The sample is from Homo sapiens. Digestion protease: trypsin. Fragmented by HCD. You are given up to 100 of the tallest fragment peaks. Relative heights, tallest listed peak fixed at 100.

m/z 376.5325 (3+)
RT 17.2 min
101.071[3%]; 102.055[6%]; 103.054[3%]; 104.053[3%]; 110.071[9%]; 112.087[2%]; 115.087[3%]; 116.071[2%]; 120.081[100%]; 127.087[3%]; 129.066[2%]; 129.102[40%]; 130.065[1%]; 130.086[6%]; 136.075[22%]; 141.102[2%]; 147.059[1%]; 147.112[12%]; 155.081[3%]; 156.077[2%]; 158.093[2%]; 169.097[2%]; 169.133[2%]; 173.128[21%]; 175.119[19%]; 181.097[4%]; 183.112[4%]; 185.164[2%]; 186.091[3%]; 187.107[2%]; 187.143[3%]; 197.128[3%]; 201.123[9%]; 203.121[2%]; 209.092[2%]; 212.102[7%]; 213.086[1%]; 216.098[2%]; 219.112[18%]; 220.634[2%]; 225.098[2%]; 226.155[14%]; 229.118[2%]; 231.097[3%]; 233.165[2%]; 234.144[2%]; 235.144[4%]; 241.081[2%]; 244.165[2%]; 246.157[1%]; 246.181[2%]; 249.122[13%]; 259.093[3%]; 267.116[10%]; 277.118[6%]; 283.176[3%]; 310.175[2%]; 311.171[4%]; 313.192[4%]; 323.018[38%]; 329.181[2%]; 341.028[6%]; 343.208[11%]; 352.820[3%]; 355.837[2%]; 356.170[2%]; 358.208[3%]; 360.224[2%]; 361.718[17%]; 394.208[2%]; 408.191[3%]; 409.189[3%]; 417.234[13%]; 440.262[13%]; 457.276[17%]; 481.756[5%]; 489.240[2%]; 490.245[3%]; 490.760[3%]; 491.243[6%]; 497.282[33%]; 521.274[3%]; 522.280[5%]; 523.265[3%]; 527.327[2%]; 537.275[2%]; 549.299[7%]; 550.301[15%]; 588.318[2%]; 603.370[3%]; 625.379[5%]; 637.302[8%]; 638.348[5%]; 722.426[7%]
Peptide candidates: {"FEEPKGPPAR": 0.99}
Modifications: none | Theoretical neutral mass: 1126.5771 Da | Error: -1.3 ppm | Intensity explained: 40% | Protein match: Protein chibby homolog 2 (CBY2, Q8NA61) | Protein's organism: Homo sapiens | Precursor neutral mass: 1126.576 Da
Fragment annotation: 175.119: y1, 246.157: y2, 343.208: y3, 440.262: y4, 220.634: y4++, 497.282: y5, 625.379: y6, 313.192: y6++, 722.426: y7, 361.718: y7++, 490.760: y9++, 277.118: b2, 158.093: y1-NH3, 417.234: y8-H2O++, 481.756: y9-H2O++, 249.122: a2, 283.176: int(PKG), 102.055: imm. E, 112.087: imm. R-NH3, 120.081: imm. F